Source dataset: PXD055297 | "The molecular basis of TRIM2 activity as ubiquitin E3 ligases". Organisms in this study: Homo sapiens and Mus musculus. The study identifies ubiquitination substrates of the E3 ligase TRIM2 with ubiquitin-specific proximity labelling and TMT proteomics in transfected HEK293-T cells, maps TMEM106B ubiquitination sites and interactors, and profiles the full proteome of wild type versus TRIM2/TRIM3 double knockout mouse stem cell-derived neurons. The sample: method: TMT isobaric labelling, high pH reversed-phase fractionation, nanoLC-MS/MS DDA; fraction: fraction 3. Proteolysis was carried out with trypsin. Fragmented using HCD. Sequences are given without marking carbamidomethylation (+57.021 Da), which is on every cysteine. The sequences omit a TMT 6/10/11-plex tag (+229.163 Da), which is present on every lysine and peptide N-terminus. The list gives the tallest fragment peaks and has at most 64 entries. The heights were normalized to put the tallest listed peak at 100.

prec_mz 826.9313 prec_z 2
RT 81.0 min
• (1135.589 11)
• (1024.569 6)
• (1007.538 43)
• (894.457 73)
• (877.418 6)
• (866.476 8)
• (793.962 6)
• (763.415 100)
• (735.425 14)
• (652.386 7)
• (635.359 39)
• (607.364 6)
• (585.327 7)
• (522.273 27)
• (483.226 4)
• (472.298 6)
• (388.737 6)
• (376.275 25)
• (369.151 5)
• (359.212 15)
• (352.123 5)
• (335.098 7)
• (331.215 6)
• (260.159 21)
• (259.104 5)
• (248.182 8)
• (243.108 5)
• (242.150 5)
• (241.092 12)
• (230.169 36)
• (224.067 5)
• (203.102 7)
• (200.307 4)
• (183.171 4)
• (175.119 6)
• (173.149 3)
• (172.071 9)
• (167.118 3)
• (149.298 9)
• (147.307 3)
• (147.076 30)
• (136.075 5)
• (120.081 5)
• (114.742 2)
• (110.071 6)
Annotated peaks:
- y_1 +Q, 147.08
- y_2 +L, 260.16
- b_1 +E, 359.21
- b_2 +Y, 522.27
- b_3 +L, 635.36
- b_4 +Q, 763.42
- b_5 +M, 894.46
- b_6 +L, 1007.54
- b_7 +Q, 1135.59
- y_2-H2O, 242.15
- a_1, 331.22
- a_3, 607.36
- a_4, 735.43
- internal-NG, 172.07
- internal-NGS-H2O, 241.09
- internal-QN, 243.11
- internal-NGS, 259.10
- imm(Y), 136.08
- tag ion, 230.17
Peptide: EYLQMLQNGSLQ
Probability: 99%
Molecular formula: C69[13C]4H118N17[15N]O23S | Calculated monoisotopic mass: 1651.8442 Da | Precursor mass error: +2.3 ppm | Explained intensity: 74% | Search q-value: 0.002 | Protein match: Cysteine--tRNA ligase, cytoplasmic (Cars1, Q9ER72) | Position in protein: 820-831 | Taxon: Mus musculus | Order not shown by the fragments: N8-S10